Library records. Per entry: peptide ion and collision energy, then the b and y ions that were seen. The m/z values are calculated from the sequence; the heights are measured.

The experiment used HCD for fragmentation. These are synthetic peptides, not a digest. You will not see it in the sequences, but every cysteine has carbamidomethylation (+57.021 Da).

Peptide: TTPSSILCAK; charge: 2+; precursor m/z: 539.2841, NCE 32
147.113 9 y1
203.103 18 b2
218.150 2 y2
378.181 9 y3
438.236 100 y8++
488.760 3 y9++
491.265 11 y4
604.349 4 y5
691.381 18 y6
778.413 24 y7
875.466 34 y8

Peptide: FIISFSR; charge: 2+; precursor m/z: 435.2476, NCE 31
175.119 7 y1
261.160 14 b2
262.151 2 y2
305.171 1 y5++
409.219 6 y3
496.251 36 y4
609.336 100 y5
722.420 8 y6

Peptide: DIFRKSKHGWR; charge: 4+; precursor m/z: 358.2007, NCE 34
175.119 33 y1
209.614 1 y3++
229.118 3 b2
257.473 1 y6+++
278.143 65 y4++
300.172 1 y7+++
342.190 2 y5++
352.205 5 y8+++
361.198 9 y2
385.706 2 y6++
401.228 100 y9+++
418.220 79 y3
419.228 19 b10+++
438.923 12 y10+++
449.754 3 y7++
506.788 1 b8++
527.805 1 y8++
532.288 2 b4
555.279 23 y4
601.339 5 y9++
683.374 1 y5
770.406 1 y6
898.501 1 y7

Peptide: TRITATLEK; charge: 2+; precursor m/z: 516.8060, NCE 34
147.113 100 y1
245.647 4 y4++
276.155 28 y2
322.690 8 b6++
490.287 4 y4
543.325 11 b5
644.373 59 b6
757.457 57 b7
886.499 52 b8

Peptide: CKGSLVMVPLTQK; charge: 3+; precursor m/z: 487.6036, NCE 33
147.113 17 y1
273.639 1 b5++
275.171 7 y2
289.133 4 b2
293.682 40 y5++
323.173 4 b6++
343.216 2 y6++
346.154 1 b3
376.219 27 y3
388.693 2 b7++
433.186 3 b4
438.228 1 b8++
489.303 9 y4
546.270 19 b5
586.356 100 y5
645.339 44 b6
685.424 10 y6
776.379 32 b7
816.465 8 y7
875.448 2 b8
915.533 1 y8

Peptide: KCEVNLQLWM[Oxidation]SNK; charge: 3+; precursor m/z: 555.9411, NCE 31
147.113 7 y1
259.126 1 b4++
261.156 6 y2
289.133 6 b2
316.147 15 b5++
341.155 10 y5++
348.188 25 y3
372.689 20 b6++
397.697 8 y6++
418.175 12 b3
436.718 2 b7++
461.726 1 y7++
493.260 4 b8++
495.223 36 y4
517.244 29 b4
631.287 100 b5
681.302 84 y5
744.371 38 b6
760.355 1 b12++
794.387 82 y6
872.429 25 b7
922.445 14 y7
985.514 8 b8
1035.529 2 y8
1171.593 1 b9

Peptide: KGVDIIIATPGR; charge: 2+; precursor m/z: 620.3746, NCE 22
175.119 10 y1
186.124 9 b2
285.192 10 b3
329.193 38 y3
400.219 60 b4
430.241 29 y4
501.278 51 y5
513.303 44 b5
614.362 100 y6
626.387 49 b6
727.446 87 y7
739.471 28 b7
810.508 18 b8
840.530 74 y8
911.556 22 b9
955.557 33 y9
1054.625 11 y10
1111.647 71 y11

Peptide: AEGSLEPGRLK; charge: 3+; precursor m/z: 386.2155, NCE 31
147.113 2 y1
201.087 13 b2
258.108 2 b3
260.197 1 y2
285.690 18 y5++
345.140 1 b4
350.211 1 y6++
406.753 2 y7++
416.298 1 y3
450.269 2 y8++
473.319 7 y4
478.780 5 y9++
543.301 1 y10++
570.372 100 y5
699.415 15 y6
812.499 5 y7
899.531 1 y8

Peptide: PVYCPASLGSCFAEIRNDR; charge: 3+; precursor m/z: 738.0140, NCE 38
175.119 62 y1
197.128 100 b2
290.146 4 y2
337.191 6 y5++
360.192 29 b3
404.189 7 y3
437.230 2 y7++
510.765 1 y8++
520.222 10 b4
560.290 2 y4
590.780 3 y9++
634.296 4 y10++
662.807 16 y11++
673.374 6 y5
719.349 12 y12++
762.865 23 y13++
798.383 16 y14++
802.417 3 y6
846.910 90 y15++
873.454 2 y7
926.925 22 y16++
1008.457 25 y17++
1057.991 5 y18++
1324.606 2 y11

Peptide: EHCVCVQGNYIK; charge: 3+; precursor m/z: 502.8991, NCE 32
147.113 60 y1
260.197 37 y2
267.109 25 b2
343.623 12 b5++
423.260 9 y3
427.139 31 b3
526.208 41 b4
594.325 100 y5
686.238 47 b5
722.383 55 y6
785.307 9 b6

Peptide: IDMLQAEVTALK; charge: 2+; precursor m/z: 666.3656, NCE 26
147.113 8 y1
229.118 41 b2
260.197 5 y2
331.234 8 y3
360.159 71 b3
430.248 5 y8++
432.282 15 y4
473.243 15 b4
486.790 8 y9++
531.350 11 y5
552.310 14 y10++
601.301 7 b5
609.824 1 y11++
660.393 25 y6
672.339 4 b6
731.430 79 y7
801.381 2 b7
859.488 100 y8
900.450 2 b8
972.572 43 y9
1001.497 1 b9
1072.534 1 b10
1103.613 24 y10
1185.618 1 b11
1218.640 22 y11